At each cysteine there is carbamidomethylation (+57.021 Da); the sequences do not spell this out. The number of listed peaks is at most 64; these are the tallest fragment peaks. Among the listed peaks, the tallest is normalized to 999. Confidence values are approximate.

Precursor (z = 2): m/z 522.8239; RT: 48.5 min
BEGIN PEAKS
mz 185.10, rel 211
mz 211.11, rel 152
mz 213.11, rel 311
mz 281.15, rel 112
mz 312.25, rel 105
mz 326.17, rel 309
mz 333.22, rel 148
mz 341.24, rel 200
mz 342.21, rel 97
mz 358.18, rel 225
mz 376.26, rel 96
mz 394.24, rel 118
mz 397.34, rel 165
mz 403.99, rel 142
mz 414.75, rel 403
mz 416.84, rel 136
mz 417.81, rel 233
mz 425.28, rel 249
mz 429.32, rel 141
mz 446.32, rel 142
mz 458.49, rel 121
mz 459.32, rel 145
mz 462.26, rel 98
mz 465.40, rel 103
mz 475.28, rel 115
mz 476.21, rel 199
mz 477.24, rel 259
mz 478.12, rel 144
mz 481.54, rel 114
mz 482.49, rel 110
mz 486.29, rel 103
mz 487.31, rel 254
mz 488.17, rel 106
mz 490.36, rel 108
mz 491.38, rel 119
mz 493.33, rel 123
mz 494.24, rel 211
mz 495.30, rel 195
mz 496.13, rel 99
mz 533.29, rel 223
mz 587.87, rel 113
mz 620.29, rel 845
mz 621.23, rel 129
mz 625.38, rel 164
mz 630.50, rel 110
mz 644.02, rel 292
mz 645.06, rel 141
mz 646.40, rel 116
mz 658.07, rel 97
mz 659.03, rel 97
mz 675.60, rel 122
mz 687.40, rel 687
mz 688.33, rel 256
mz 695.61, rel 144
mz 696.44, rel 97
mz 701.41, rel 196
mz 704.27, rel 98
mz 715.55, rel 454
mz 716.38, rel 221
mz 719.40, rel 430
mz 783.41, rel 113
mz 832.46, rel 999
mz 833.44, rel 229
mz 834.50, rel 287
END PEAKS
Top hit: IVLVSSLASR
ID confidence: 99%
Calculated monoisotopic mass: 1043.6339 Da | Precursor error: -0.6 ppm | Bond coverage: 7 of 9 | From protein: 3-dehydrosphinganine reductase (TCDM_03694, V5B376) | Protein positions: 174-183 | Taxon: Trypanosoma cruzi | Measured neutral mass: 1043.633 Da | Stretches of unproven order: I1-V2, S9-R10
Peak assignments: a2 (185.10); b2 (213.11); b3 (326.17); y3 (333.22); y8++ (416.84); b4 (425.28); y4 (446.32); y5 (533.29); y6 (620.29); y6 isotope (621.23); y7-H2O (701.41); y7 (719.40); b8 (783.41); y8 (832.46); y8 isotope (833.44)

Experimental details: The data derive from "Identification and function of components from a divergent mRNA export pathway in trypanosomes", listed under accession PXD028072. Source species: Trypanosoma cruzi Dm28c. The protein sample was treated with trypsin for digestion. The instrument used was LTQ Orbitrap XL ETD. Fragment m/z values are accurate only to about 0.5.